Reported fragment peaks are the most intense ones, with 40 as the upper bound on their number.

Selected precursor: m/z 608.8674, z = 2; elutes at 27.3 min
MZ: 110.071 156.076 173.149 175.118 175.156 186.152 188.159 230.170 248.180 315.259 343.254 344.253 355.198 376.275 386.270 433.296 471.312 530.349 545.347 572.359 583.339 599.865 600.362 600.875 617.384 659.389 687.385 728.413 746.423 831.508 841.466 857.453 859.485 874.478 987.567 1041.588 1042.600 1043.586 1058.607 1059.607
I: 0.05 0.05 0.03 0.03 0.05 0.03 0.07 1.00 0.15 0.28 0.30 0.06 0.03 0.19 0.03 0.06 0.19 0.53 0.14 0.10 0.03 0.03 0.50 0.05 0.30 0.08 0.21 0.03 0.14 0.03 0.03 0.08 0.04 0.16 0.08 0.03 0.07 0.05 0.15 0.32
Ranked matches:
1) [+229.1629]-IQESPGK[+229.1629] - 0.99
Modified residues: a TMT 6/10/11-plex tag on the N-terminus and a TMT 6/10/11-plex tag on K7; Molecular formula: C48[13C]8H95N11[15N]2O16; Cleavages seen: 6 of 6; Measured neutral mass: 1215.720 Da
Peaks accounted for:
230.17 → cleaved tag
530.35 → y3
617.38 → y4
343.25 → b1
315.26 → a1
687.39 → b4
471.31 → b2
376.28 → y1
874.48 → y6
746.42 → y5
572.36 → a3
857.45 → y6-NH3
659.39 → a4
433.30 → y2
728.41 → y5-H2O
841.47 → b6
599.87 → p-H2O^2

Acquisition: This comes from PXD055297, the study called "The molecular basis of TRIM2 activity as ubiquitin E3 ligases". Species listed for the study: Homo sapiens and Mus musculus. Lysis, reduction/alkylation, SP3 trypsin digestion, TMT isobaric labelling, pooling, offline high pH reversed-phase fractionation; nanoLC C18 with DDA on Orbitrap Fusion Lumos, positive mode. Sample conditions: method: TMT isobaric labelling, high pH reversed-phase fractionation, nanoLC-MS/MS DDA; fraction: fraction 11. Enzymatic digestion was performed using trypsin. Fragment ions were generated by HCD.